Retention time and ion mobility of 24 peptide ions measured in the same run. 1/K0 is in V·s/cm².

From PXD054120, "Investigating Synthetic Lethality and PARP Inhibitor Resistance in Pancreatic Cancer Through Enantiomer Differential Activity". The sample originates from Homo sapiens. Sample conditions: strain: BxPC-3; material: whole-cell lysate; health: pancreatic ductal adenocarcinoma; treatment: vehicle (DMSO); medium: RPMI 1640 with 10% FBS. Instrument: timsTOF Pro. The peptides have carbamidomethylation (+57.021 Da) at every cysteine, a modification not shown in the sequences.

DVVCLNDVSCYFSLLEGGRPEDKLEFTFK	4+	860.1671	57.4	1.024
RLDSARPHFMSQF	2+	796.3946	28.1	1.059
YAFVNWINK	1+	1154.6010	39.8	1.247
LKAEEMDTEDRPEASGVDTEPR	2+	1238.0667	22.3	1.210
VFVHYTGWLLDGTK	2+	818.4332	40.4	1.081
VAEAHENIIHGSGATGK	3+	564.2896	14.6	0.852
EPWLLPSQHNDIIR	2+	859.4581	37.6	1.112
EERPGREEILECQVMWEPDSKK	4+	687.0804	30.3	0.919
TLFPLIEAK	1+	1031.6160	42.4	1.195
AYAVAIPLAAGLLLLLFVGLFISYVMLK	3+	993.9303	59.3	1.261
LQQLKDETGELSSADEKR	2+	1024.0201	21.7	1.171
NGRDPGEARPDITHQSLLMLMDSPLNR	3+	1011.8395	42.4	1.012
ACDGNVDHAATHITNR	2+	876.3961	15.0	1.081
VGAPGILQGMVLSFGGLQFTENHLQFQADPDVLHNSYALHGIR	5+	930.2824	57.5	1.117
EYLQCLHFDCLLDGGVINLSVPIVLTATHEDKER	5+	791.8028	57.2	1.029
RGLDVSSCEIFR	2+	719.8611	31.1	1.000
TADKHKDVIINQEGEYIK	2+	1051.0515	21.4	1.177
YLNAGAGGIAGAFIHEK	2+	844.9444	35.5	1.218
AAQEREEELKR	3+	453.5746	7.7	0.758
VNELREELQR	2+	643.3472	25.3	0.935
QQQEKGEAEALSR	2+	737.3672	13.2	0.986
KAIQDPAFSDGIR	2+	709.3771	25.3	0.987
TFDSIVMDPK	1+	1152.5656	33.1	1.218
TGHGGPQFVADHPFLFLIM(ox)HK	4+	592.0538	40.1	0.874